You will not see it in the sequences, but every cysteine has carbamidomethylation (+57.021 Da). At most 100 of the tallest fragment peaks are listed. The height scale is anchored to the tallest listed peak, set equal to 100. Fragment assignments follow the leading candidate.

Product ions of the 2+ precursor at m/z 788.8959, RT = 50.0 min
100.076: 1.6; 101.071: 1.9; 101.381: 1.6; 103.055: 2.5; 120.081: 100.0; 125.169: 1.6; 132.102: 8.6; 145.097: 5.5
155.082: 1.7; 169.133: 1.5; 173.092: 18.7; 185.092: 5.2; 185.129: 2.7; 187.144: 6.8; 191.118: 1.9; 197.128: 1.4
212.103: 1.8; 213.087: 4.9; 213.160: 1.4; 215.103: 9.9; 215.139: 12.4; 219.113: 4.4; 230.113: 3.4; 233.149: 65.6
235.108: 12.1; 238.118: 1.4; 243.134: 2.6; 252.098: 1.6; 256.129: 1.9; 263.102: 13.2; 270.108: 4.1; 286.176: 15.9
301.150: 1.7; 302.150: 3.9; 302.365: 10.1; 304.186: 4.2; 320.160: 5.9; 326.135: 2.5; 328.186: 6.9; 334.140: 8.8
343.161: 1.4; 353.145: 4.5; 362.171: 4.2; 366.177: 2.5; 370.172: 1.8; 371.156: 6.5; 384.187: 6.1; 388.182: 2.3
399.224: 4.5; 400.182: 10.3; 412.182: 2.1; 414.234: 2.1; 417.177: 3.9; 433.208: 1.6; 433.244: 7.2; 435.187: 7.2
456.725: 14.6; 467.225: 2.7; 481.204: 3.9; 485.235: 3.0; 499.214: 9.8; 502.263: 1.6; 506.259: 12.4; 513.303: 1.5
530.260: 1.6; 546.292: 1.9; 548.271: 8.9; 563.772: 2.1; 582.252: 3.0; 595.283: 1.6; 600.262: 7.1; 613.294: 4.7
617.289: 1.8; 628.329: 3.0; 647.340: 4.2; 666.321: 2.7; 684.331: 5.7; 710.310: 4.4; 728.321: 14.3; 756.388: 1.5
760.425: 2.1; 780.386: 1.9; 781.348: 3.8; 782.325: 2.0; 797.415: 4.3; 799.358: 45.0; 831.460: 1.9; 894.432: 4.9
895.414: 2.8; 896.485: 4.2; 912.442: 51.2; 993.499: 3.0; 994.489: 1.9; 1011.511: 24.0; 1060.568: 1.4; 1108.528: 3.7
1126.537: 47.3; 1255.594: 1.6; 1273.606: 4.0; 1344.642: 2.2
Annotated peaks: {"y1 +L": 132.102, "y2 +T": 233.149, "y3 +A": 304.186, "b2 +DP": 213.087, "b3 +G": 270.108, "b4 +T": 371.156, "b5 +Q": 499.214, "b6 +T": 600.262, "b7 +Q": 728.321, "b8 +A": 799.358, "b9 +L": 912.442, "b10 +V": 1011.511, "b11 +D": 1126.537, "b12 +F": 1273.606, "b13 +A": 1344.642, "y2-H2O": 215.139, "y3-H2O": 286.176, "y4-H2O": 433.244, "y5-H2O": 548.271, "y6-H2O": 647.340, "y7-H2O": 760.425, "y8-H2O": 831.460, "y10-H2O": 1060.568, "b3-H2O": 252.098, "b4-H2O": 353.145, "b5-H2O": 481.204, "b6-H2O": 582.252, "b7-H2O": 710.310, "b8-H2O": 781.348, "b8-NH3": 782.325, "b9-H2O": 894.432, "b9-NH3": 895.414, "b10-H2O": 993.499, "b10-NH3": 994.489, "b11-H2O": 1108.528, "b12-H2O": 1255.594, "a2": 185.092, "a4": 343.161, "p-NH3++": 780.386, "int. AT-CO": 145.097, "int. PG": 155.082, "int. AT": 173.092, "int. AL": 185.129, "int. FA-CO": 191.118, "int. TQ-H2O": 212.103, "int. LV": 213.160, "int. VD": 215.103, "int. FA": 219.113, "int. TQ": 230.113, "int. DF-CO": 235.108, "int. PGT-H2O": 238.118, "int. PGT": 256.129, "int. DF": 263.102, "int. TQA": 301.150, "int. FAT-H2O": 302.150, "int. FAT": 320.160, "int. LVD": 328.186, "int. DFA": 334.140, "int. VDF": 362.171, "int. PGTQ": 384.187, "int. GTQT": 388.182, "int. ALVD": 399.224, "int. TQAL": 414.234, "int. VDFA": 433.208, "int. DFAT": 435.187, "int. PGTQT": 485.235, "int. PGTQTQ": 613.294, "imm Q": 101.071, "imm F": 120.081}
Match: DPGTQTQALVDFATL (98%)
Elemental formula: C69H109N17O25 | Calculated monoisotopic mass: 1575.7781 Da | Error: -0.5 ppm | Matched intensity: 85% | Bonds covered: 13 of 14 | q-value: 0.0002 | Peptide ends: one end was not made by the enzyme | Residues whose order the peaks leave open: D1-P2

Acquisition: Sample species: Legionella pneumophila. The sample was digested using trypsin. Recorded with HCD fragmentation (instrument: Q Exactive).